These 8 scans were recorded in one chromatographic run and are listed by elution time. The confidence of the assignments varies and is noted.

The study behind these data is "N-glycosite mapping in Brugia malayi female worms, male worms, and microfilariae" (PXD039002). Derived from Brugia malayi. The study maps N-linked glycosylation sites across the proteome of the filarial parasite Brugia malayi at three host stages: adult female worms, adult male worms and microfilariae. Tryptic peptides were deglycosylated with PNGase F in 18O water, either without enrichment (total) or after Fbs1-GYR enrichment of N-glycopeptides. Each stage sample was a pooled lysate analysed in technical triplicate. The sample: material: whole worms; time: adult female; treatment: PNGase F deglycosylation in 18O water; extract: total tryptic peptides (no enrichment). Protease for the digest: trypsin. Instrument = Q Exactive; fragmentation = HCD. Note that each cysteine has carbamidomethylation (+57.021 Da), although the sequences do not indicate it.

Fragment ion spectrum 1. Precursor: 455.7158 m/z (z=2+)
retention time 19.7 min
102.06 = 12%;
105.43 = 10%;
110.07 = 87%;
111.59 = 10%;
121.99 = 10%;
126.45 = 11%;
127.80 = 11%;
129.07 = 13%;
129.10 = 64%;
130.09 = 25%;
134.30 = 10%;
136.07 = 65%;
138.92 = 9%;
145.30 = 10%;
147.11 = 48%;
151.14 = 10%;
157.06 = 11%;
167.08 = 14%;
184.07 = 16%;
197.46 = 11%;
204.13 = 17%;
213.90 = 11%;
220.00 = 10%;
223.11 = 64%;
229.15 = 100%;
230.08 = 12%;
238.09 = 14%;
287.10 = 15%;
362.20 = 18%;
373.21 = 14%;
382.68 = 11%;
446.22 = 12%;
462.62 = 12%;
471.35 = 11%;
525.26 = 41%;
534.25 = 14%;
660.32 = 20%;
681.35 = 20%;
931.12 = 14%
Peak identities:
  147.11 y1 +K
  204.13 y2 +G
  362.20 y4 +GT
  525.26 y5 +Y
  681.35 y7 +GV
  230.08 b2 +ND
  287.10 b3 +G
  129.10 y1-H2O
  130.09 y1-NH3
  136.07 imm Y
Possible identities:
1. NDGVYGTGK	high
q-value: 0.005

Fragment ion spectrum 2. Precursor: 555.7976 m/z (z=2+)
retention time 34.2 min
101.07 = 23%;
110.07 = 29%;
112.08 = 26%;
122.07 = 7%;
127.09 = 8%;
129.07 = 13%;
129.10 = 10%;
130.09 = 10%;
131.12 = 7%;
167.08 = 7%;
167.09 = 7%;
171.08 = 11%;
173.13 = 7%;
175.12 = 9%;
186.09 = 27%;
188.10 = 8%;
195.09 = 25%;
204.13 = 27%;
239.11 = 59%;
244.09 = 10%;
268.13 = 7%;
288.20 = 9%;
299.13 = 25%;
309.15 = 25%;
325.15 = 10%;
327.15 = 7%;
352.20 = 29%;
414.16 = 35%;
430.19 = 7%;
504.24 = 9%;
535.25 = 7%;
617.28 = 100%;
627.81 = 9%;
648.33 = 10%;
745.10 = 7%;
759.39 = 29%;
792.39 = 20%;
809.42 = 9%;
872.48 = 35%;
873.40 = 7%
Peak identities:
  175.12 y1 +R
  288.20 y2 +I
  759.39 y6
  872.48 y7 +L
  239.11 b2 +TH
  352.20 b3 +L
  110.07 imm H
Possible identities:
1. THLVENEIR	low

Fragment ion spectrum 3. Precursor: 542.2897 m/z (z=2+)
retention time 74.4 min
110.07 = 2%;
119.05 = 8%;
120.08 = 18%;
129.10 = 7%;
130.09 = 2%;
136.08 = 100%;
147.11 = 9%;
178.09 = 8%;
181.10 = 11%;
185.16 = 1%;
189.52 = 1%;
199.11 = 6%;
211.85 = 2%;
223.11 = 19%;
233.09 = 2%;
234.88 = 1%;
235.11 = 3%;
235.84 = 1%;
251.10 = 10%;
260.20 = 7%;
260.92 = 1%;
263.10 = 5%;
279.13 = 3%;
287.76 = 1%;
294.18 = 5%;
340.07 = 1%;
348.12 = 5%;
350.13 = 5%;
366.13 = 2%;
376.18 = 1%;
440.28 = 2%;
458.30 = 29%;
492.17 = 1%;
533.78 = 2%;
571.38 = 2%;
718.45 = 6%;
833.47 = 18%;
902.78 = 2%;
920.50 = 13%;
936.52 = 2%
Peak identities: -
Possible identities: none found

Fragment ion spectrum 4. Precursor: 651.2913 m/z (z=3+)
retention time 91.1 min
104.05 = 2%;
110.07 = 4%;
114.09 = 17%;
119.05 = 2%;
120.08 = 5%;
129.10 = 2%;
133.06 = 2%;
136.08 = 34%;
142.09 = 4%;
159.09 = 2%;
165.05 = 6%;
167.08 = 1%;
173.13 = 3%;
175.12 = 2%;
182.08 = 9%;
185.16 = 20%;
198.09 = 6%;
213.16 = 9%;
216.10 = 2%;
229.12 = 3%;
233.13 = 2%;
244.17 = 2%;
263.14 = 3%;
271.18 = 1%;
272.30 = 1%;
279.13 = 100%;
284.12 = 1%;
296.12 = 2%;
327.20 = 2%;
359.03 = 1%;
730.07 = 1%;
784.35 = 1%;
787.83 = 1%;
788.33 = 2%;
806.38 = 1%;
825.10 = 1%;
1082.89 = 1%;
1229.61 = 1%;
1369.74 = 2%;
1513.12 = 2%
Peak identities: -
Possible identities: not identified

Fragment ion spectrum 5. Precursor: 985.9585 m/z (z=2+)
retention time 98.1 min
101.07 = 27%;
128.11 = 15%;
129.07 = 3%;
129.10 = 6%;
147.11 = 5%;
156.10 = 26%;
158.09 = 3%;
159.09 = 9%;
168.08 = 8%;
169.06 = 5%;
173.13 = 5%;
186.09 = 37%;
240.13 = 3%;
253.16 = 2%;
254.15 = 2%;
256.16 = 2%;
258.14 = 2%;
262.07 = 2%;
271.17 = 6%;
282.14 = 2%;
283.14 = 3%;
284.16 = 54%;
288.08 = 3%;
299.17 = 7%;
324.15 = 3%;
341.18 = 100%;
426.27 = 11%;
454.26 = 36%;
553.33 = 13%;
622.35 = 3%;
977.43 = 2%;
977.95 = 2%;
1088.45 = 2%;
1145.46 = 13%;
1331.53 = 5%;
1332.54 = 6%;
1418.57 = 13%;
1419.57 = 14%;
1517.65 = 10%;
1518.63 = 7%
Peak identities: -
Possible identities: none found

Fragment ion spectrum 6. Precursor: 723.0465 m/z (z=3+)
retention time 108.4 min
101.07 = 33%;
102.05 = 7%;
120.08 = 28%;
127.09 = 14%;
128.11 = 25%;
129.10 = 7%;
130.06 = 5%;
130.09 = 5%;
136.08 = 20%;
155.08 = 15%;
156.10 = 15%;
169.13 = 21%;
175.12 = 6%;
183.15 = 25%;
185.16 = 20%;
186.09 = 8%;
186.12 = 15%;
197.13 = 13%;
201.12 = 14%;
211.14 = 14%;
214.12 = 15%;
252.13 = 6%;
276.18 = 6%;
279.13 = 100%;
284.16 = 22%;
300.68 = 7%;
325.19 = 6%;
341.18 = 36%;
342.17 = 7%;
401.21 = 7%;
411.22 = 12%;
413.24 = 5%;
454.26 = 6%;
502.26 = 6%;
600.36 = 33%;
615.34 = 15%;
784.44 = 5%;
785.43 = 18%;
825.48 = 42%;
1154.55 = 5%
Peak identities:
  175.12 y1 +R
  401.21 y3 +PE
  502.26 y4 +T
  615.34 y5 +L
  825.48 y7 +PI
  413.24 y7^2
  214.12 b2 +NV
  342.17 b3 +Q
  784.44 b7
  186.12 a2
  411.22 int. PVVD
  101.07 imm Q
  102.05 imm E
  120.08 imm F
Possible identities:
1. NVQFPVVDPGSMAPILTPER	high
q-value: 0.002; Protein: Bm2039, isoform c (Bm2039, A0A1I9G512)

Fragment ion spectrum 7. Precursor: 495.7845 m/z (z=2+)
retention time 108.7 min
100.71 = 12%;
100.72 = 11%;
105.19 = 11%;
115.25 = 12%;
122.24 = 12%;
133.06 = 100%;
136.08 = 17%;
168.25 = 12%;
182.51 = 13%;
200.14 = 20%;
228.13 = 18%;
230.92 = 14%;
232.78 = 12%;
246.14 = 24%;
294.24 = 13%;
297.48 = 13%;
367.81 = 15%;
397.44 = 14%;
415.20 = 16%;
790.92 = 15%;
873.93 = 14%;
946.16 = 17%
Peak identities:
  133.06 y1 +N
  246.14 y2 +L
  228.13 b2 +NL
  200.14 a2
  136.08 imm Y
Possible identities:
1. NLYQLLLN	low

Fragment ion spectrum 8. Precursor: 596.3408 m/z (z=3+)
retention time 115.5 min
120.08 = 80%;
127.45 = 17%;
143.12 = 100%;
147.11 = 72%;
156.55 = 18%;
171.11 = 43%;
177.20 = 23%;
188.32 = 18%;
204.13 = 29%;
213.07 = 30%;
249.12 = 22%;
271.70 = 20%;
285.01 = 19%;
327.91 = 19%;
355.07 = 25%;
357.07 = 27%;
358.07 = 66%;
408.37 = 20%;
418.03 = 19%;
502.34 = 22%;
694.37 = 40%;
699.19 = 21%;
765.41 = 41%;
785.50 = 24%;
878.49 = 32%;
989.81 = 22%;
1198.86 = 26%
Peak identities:
  147.11 y1 +K
  204.13 y2 +G
  694.37 y6
  765.41 y7 +A
  878.49 y8 +L
  171.11 b2 +AV
  143.12 a2
  249.12 int. TF
  120.08 imm F
Possible identities:
1. AVLGGALGAAAGLATFELGK	high
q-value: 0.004; Protein: BMA-PQN-83, isoform a (bma-pqn-83, A0A0H5SAG4)